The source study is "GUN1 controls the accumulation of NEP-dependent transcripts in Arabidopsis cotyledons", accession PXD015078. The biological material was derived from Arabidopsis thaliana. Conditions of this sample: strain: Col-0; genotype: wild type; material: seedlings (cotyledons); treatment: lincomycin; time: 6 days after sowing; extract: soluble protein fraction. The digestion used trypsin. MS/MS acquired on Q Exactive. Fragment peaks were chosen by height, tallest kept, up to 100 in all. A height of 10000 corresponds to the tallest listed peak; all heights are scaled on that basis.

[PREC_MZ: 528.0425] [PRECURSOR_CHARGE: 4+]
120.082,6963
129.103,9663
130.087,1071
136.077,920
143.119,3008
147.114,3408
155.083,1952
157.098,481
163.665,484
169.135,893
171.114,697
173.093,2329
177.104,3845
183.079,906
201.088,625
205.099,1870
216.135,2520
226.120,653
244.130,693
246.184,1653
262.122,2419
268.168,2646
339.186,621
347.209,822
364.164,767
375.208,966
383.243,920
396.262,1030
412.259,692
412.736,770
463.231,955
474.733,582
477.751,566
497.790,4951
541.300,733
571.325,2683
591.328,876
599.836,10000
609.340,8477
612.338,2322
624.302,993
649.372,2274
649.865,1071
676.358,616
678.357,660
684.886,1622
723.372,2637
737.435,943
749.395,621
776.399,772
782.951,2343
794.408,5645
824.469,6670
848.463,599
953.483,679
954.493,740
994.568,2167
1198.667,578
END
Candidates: {"EATDKPVAVGFGISKPEHVK": "99%"}
Precursor error: +6.8 ppm; Explained intensity: 86%; Bonds covered: 13 of 19; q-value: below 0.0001; Neutral mass: 2108.141 Da
Marked peaks:
* 120.082 = F immonium
* 129.103 = y1-H2O
* 130.087 = y1-NH3
* 143.119 = int. VA-CO
* 147.114 = y1
* 157.098 = int. VG
* 171.114 = int. VA
* 173.093 = a2
* 177.104 = int. GF-CO
* 183.079 = b2-H2O
* 201.088 = b2
* 205.099 = int. GF
* 216.135 = int. SK
* 244.130 = int. DK
* 246.184 = y2
* 262.122 = int. GFG
* 268.168 = int. PVA
* 364.164 = int. PEH
* 375.208 = int. AVGF
* 383.243 = y3
* 396.262 = int. KPVA
* 412.736 = y7++
* 463.231 = int. PEHV
* 497.790 = y9++
* 571.325 = y10++
* 591.328 = y5-H2O
* 599.836 = y11++
* 609.340 = y5
* 624.302 = b6-H2O
* 649.372 = y12++
* 678.357 = b14-NH3++
* 684.886 = y13++
* 723.372 = b7-H2O
* 737.435 = y6
* 782.951 = y15++
* 794.408 = b8-H2O
* 824.469 = y7
* 994.568 = y9
* 1198.667 = y11